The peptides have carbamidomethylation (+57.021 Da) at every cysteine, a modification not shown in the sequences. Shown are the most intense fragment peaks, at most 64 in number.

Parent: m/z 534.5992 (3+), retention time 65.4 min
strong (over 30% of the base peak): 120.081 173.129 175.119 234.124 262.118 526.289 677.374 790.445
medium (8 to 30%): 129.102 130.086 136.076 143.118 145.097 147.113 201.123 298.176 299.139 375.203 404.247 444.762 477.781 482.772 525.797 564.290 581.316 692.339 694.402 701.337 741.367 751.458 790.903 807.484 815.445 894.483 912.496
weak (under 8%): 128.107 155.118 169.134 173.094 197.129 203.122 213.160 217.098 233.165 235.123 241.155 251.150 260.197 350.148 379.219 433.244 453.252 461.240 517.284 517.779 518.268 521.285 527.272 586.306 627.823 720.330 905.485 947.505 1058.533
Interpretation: SIDDLNEHISSMLK (90%)
Modified residues: none | Formula: C67H112N18O25S | Mass error: -0.6 ppm | Order not shown by the fragments: S1-I2, N6-E7, H8-M12
Fragment matches: y1-H2O at 129.102, y1-NH3 at 130.086, y1 at 147.113, a2 at 173.129, b2 at 201.123, y2 at 260.197, y4-NH3 at 461.240, y10^2+ at 586.306, y12^2+ at 701.337, y7 at 815.445, y9 at 1058.533

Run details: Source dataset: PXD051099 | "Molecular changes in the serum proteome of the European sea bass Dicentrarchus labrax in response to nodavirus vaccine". This one is from Dicentrarchus labrax. Sample conditions: material: blood serum. Protease for the digest: trypsin. Instrument: Orbitrap Exploris 480.